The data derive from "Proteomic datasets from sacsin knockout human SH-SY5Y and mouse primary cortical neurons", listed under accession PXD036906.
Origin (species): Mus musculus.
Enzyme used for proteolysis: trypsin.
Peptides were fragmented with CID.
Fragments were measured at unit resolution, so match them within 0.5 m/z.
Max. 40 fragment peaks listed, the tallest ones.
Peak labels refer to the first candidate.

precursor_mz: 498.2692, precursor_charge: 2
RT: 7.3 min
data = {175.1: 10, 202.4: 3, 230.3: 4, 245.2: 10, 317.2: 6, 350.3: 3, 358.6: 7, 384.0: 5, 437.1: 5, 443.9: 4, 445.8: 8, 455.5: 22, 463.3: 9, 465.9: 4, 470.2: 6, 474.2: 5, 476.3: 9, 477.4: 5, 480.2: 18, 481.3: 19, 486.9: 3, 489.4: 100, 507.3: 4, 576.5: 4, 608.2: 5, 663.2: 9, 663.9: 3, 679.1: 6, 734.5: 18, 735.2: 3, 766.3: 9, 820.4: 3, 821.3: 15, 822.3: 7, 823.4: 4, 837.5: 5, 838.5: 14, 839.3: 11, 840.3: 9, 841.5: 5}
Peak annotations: y1 at 175.1 | y5-H2O++ or y2-NH3 at 245.2 | b1 at 317.2 | y5 at 507.3 | y6 at 608.2 | b5 at 663.2 | b6 at 734.5 | b7 at 821.3 | b7 isotope at 822.3
Possible identities:
#1 [+229.1629]-SATSSASR 0.99
Theoretical neutral mass: 994.5246 Da | Mass error: -0.8 ppm | Matched intensity: 21% | Bonds covered: 6 of 7 | Source protein: FERM, ARHGEF and pleckstrin domain-containing protein 1 (Farp1, F8VPU2) | Residues: 1029-1036 | Taxon: Mus musculus | Observed mass: 994.524 Da